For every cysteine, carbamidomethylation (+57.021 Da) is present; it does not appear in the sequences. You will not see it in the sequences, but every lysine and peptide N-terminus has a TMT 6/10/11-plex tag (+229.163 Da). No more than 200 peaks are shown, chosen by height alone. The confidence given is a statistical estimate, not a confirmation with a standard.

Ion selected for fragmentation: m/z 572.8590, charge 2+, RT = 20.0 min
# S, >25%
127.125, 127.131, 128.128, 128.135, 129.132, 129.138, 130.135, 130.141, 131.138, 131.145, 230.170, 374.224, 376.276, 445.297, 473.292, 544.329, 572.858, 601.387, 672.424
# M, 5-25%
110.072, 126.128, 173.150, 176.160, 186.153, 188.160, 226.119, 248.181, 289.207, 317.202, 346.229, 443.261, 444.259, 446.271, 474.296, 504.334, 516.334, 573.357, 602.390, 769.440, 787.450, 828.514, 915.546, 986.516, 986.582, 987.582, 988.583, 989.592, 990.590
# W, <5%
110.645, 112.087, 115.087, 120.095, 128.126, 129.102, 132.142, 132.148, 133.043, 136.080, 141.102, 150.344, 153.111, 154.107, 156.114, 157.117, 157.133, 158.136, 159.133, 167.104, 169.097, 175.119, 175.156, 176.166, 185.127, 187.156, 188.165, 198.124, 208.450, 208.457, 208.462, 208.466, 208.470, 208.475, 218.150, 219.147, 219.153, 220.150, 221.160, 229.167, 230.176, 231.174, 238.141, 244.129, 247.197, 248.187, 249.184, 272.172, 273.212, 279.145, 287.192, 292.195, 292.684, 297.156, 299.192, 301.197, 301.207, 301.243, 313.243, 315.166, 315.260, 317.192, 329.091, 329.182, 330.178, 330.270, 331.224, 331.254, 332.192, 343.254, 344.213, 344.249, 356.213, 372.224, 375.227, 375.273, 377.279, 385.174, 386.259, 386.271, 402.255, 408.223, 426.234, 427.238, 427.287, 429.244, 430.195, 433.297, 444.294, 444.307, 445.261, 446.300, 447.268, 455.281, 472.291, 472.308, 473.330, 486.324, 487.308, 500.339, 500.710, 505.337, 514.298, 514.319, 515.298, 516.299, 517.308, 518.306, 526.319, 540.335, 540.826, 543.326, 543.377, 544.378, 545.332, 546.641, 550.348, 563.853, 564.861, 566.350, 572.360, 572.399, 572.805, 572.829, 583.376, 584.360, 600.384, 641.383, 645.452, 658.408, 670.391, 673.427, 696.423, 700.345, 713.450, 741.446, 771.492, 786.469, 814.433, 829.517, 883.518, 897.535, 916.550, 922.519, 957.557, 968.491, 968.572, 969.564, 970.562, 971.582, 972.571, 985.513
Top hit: SGVAPQK
Reliability: confident, 99%
Elemental formula: C45[13C]8H91N11[15N]2O14
Theoretical neutral mass: 1143.7018 Da
Mass error: +1.5 ppm
Cleavages seen: 6 of 6
Protein's organism: Homo sapiens
Measured neutral mass: 1143.703 Da
Ion assignments: 126.128 -> reporter ion; 127.125 -> reporter ion; 127.131 -> reporter ion; 128.126 -> reporter ion; 128.128 -> reporter ion; 128.135 -> reporter ion; 129.132 -> reporter ion; 129.138 -> reporter ion; 130.135 -> reporter ion; 130.141 -> reporter ion; 131.138 -> reporter ion; 131.145 -> reporter ion; 132.142 -> reporter ion 13C; 132.148 -> reporter ion 13C; 141.102 -> int(AP-CO); 169.097 -> int(AP); 198.124 -> int(PQ-CO); 226.119 -> int(PQ); 230.170 -> whole tag; 231.174 -> whole tag 13C; 289.207 -> a1; 297.156 -> int(APQ); 317.202 -> b1; 346.229 -> a2; 356.213 -> b2-H2O; 374.224 -> b2; 375.227 -> b2 13C; 376.276 -> y1; 377.279 -> y1 13C; 445.297 -> a3; 446.300 -> a3 13C; 455.281 -> b3-H2O; 473.292 -> b3; 474.296 -> b3 13C; 486.324 -> y2-H2O; 487.308 -> y2-NH3; 504.334 -> y2; 505.337 -> y2 13C; 516.334 -> a4; 526.319 -> b4-H2O; 544.329 -> b4; 545.332 -> b4 13C; 563.853 -> precursor-H2O^2+; 572.858 -> precursor^2+; 573.357 -> precursor^2+ 13C; 583.376 -> y3-H2O; 584.360 -> y3-NH3; 601.387 -> y3; 602.390 -> y3 13C; 641.383 -> b5; 672.424 -> y4; 673.427 -> y4 13C; 741.446 -> a6; 769.440 -> b6; 771.492 -> y5; 828.514 -> y6; 829.517 -> y6 13C

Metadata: The sample was sourced from Homo sapiens. Sample conditions: run type: fraction series; material: cells; fraction: 5. Proteins were digested with trypsin. The mass spectrometer used was Q Exactive HF, with HCD as the fragmentation method.